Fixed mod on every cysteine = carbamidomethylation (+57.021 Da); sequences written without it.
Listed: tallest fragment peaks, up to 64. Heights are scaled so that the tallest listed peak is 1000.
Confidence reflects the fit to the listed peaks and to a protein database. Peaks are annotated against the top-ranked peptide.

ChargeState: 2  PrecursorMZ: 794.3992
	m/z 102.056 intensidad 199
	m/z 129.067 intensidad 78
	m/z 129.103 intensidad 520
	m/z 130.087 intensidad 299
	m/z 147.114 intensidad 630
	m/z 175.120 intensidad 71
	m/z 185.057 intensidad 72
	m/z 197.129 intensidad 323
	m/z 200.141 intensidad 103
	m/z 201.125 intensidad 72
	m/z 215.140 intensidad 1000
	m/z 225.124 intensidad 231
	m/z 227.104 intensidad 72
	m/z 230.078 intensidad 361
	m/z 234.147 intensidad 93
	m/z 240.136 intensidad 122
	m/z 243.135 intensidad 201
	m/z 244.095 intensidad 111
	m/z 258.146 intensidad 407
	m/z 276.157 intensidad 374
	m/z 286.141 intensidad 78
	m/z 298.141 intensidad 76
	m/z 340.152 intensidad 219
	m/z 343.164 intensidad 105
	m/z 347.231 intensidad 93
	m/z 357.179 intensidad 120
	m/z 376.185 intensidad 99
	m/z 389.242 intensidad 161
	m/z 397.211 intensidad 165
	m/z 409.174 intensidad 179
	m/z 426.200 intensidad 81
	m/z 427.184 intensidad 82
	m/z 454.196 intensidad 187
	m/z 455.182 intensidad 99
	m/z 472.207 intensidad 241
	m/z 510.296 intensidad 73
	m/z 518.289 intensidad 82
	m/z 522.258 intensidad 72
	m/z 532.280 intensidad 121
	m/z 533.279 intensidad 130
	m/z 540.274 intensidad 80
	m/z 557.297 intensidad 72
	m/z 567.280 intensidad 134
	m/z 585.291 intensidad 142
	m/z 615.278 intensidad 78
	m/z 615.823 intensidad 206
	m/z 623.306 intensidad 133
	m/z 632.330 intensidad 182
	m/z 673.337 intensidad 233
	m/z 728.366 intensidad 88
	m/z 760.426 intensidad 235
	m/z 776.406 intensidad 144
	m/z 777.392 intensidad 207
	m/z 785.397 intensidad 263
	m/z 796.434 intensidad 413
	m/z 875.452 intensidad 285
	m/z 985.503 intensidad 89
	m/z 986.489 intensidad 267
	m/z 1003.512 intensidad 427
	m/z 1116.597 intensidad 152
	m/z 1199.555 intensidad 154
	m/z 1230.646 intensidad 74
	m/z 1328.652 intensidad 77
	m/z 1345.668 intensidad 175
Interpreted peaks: y1 147.11; y2 276.16; y3 389.24; y4 518.29; y5 632.33; y6 760.43; y7 875.45; y8 1003.51; y9 1116.60; y10 1230.65; y10^2 615.82; y11 1345.67; y11^2 673.34; b2 243.14; b4 472.21; b5 585.29; b10 1199.56; y1-H2O 129.10; y1-NH3 130.09; y2-H2O 258.15; y8-H2O 985.50; y8-NH3 986.49; y11-NH3 1328.65; b2-H2O 225.12; b3-H2O 340.15; b4-H2O 454.20; b4-NH3 455.18; b5-H2O 567.28; a1 102.06; a2 215.14; a5 557.30; p-H2O^2 785.40; int(DN) 230.08; int(QD) 244.10; int(IDN) 343.16; int(IQD) 357.18
Putative peptide: EIDNIQDKNEIEK (99%)
PTMs: none
Molecular formula: C66H110N18O27
Theoretical neutral mass: 1586.7788 Da
Precursor mass error: +3.2 ppm
Bond coverage: 11 of 12
Protein match: Uncharacterized protein (CAALFM_C602530CA, Q5AC28)
Protein's organism: Candida albicans
Neutral mass: 1586.784 Da

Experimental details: The sample derives from Candida albicans. Sample details: material: isolated mitochondria; extract: FASP trypsin digest. Proteins were digested with trypsin. Instrument: LTQ Orbitrap Elite, HCD.